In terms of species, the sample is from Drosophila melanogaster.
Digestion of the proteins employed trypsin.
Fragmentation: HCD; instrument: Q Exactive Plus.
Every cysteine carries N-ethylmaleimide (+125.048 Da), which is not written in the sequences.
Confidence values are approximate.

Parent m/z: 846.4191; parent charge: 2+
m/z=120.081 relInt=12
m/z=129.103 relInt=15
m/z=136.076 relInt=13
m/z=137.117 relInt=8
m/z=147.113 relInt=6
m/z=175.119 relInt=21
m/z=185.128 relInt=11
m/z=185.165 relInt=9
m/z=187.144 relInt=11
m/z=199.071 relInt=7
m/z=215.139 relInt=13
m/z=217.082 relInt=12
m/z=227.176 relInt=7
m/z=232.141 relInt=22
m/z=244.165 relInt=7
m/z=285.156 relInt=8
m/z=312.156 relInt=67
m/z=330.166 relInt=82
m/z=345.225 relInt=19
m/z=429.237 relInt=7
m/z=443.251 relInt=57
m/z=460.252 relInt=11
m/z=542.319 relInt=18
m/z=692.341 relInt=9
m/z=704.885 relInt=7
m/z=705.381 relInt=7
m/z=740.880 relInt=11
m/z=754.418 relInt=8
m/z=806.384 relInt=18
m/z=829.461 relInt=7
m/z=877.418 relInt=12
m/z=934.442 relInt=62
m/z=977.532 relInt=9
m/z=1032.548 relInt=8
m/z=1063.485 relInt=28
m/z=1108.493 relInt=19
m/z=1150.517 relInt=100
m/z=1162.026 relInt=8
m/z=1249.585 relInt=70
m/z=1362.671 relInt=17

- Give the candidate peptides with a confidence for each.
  {"DTIIVSEGANTMDIGR": "99%"}

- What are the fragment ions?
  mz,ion
1150.52,y11
330.17,b3
1249.59,y12
312.16,b3-H2O
934.44,y9
443.25,b4
1063.49,y10
232.14,y2
175.12,y1
345.23,y3
806.38,y7
542.32,b5
1362.67,y13
215.14,internal-TI
217.08,b2
877.42,y8
187.14,internal-TI-CO
460.25,y4
692.34,y6
227.18,internal-II
429.24,internal-IVSE
199.07,b2-H2O

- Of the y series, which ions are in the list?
  y1, y2, y3, y4, y6, y7, y8, y9, y10, y11, y12 and y13.